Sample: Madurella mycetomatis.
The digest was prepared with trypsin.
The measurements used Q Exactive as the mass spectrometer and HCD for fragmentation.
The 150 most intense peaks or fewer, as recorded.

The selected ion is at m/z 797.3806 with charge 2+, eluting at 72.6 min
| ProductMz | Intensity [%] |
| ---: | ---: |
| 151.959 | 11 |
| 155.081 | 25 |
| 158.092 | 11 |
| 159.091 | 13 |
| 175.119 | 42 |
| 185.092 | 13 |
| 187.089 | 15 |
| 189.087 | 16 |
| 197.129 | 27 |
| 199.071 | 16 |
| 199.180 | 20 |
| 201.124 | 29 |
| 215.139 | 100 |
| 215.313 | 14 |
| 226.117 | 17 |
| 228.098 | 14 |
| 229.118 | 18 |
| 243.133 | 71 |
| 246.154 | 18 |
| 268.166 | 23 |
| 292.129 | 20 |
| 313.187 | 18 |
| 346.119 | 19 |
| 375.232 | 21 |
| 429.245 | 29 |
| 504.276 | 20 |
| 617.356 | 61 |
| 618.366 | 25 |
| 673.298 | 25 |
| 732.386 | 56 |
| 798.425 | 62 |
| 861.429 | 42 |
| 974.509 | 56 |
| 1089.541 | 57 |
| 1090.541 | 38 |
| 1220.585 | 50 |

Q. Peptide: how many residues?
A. 13 residues long.

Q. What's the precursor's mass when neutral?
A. Neutral mass = 2 × (m/z − 1.00728) = 1592.747 Da.

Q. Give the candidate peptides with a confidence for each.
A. ELMMDLEDIETVR
Reliability: high

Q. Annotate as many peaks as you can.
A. 158.092 y1-NH3; 175.119 y1; 201.124 int TV; 215.139 a2; 229.118 int DL; 243.133 b2; 375.232 y3; 504.276 y4; 617.356 y5; 732.386 y6; 861.429 y7; 974.509 y8; 1089.541 y9; 1090.541 y9 iso1; 1220.585 y10

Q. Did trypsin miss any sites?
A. No, none.

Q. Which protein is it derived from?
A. Adenylosuccinate lyase (MMYC01_207754, A0A175VTG3), residues 178 to 190.

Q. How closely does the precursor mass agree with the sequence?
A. Using the theoretical m/z of 797.3786, one obtains an error of +2.5 ppm.

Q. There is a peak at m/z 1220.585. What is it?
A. The m/z 1220.585 peak is y10, meaning the last 10 residues (MDLEDIETVR), charge 1+.